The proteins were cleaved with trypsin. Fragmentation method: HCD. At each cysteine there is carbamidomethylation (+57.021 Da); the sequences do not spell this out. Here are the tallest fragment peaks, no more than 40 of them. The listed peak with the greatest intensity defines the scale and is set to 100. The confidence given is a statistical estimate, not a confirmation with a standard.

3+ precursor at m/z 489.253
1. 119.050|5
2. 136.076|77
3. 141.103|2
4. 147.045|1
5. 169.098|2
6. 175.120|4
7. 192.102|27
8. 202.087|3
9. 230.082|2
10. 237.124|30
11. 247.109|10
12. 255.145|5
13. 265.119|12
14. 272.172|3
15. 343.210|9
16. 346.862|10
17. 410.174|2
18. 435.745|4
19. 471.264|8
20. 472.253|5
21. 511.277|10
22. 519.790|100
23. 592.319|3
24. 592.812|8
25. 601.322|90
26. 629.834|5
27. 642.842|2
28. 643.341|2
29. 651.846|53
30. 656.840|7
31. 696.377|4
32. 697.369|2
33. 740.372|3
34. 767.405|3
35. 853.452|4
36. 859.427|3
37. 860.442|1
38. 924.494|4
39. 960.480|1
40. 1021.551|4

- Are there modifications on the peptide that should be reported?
  No, there is none to report.

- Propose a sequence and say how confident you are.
  YTYPALREEAPR - 99%

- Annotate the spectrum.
  136.076 Imm-Y | 141.103 internal PA-CO | 169.098 internal PA | 175.120 y1 | 237.124 a2 | 247.109 b2-H2O | 255.145 y2-NH3 | 265.119 b2 | 272.172 y2 | 343.210 y3 | 346.862 y9+++ | 410.174 b3-H2O | 435.745 y7++ | 471.264 y8++ | 472.253 y4 | 511.277 y9-NH3++ | 519.790 y9++ | 592.319 y10-H2O++ | 592.812 y10-NH3++ | 601.322 y10++ | 642.842 y11-H2O++ | 643.341 y11-H2O++ isotope | 651.846 y11++ | 740.372 y6-NH3 | 853.452 y7-NH3 | 924.494 y8-NH3 | 1021.551 y9-NH3